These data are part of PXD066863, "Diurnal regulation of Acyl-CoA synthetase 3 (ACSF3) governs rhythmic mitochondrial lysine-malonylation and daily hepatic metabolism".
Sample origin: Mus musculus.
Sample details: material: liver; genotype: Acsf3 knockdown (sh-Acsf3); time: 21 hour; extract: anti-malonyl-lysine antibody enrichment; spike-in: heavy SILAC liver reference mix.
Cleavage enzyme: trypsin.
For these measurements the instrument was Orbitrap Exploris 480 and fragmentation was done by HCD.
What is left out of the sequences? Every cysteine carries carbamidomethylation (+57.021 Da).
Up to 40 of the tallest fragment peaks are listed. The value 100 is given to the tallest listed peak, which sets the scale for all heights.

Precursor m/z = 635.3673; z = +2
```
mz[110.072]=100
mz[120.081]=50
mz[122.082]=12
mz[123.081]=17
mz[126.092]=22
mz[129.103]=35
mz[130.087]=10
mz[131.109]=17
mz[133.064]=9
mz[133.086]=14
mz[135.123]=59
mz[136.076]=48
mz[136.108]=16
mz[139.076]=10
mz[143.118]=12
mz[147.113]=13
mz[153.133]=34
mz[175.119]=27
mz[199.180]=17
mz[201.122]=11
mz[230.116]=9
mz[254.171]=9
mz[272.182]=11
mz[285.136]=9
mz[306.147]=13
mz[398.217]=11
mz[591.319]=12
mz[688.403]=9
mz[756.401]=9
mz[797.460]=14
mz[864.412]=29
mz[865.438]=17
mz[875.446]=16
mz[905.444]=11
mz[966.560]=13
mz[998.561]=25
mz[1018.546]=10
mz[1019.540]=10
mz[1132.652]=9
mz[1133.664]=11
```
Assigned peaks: y1 +K[Label:13C(6)] 153.133, y8 998.561, y9 +K[Label:13C(6)] 1132.652, b2 +HK[Label:13C(6)] 272.182, b7 905.444, b8 +L 1018.546, y1-H2O 135.123, y1-NH3 136.108, b2-H2O 254.171, imm H 110.072, imm F 120.081, y9 isotope 1133.664
Match: HK[Label:13C(6)]ELFDELVK[Label:13C(6)]
Match confidence: near certain, 99%
PTMs: a heavy SILAC label on K2 and a heavy SILAC label on K10
Intensity explained: 44%
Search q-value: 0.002
Protein: Adenosine kinase (Adk, P55264)
Location: 61-70
Precursor neutral mass: 1268.720 Da
Residues the ladder does not order: E3-E7